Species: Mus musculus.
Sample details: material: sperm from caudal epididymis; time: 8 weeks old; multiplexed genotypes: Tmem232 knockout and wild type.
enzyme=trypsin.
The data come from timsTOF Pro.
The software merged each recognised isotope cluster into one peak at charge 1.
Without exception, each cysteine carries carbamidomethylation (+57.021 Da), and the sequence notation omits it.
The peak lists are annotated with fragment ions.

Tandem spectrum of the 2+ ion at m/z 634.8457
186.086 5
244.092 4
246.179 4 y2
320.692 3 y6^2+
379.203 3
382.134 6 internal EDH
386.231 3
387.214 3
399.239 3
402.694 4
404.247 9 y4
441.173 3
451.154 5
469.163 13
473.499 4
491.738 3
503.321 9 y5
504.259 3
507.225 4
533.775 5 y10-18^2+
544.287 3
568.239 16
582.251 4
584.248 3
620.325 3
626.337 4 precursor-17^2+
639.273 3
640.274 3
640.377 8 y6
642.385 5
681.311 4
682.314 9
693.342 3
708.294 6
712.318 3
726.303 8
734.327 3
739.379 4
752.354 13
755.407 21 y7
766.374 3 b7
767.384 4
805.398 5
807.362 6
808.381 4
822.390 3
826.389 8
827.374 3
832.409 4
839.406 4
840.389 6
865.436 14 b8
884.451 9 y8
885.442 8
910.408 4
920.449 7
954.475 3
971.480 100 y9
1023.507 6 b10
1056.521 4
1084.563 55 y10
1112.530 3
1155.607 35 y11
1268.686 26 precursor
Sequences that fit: {"LAISEDHVASVK": "99%"}
Formula: C55H93N15O19
Explained intensity: 58%
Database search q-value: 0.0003
From protein: Echinoderm microtubule-associated protein-like 4 (Eml4, Q3UMY5)
Position in protein: 52-63
Taxon: Mus musculus
Measured neutral mass: 1267.677 Da
Order not fixed by the main ion series: A9-S10, V11-K12